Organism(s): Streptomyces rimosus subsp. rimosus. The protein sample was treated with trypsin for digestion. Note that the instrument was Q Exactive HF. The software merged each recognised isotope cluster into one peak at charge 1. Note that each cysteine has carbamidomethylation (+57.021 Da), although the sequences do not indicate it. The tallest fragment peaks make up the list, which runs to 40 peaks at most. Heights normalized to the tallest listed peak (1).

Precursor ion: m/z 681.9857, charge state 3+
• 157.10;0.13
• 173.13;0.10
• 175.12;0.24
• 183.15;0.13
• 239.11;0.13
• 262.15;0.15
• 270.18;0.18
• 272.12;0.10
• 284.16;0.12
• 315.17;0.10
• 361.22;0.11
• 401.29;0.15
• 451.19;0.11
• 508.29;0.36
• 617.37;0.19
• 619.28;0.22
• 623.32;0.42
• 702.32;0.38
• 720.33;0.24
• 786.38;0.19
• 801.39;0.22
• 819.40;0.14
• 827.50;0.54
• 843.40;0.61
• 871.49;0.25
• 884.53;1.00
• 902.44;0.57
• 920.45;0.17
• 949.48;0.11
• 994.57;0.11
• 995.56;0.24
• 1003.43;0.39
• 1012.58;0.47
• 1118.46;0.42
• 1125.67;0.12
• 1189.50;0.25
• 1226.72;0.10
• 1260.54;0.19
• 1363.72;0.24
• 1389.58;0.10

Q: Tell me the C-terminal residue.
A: Arginine [R].

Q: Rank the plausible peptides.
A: GVIATAAAEAADCGYDFVSR
Reliability: 99%

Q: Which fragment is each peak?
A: 157.10 = b2, 175.12 = y1, 262.15 = y2, 270.18 = b3, 272.12 = internal AAE, 315.17 = internal ATAA, 361.22 = y3, 508.29 = y4, 623.32 = y5, 786.38 = y6, 843.40 = y7, 1003.43 = y8, 1118.46 = y9, 1189.50 = y10, 1260.54 = y11, 1389.58 = y12

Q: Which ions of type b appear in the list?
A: b2 and b3.

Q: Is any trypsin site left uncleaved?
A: No.

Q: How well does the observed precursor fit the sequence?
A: Referenced to the computed m/z of 681.9862, the error is -0.7 ppm.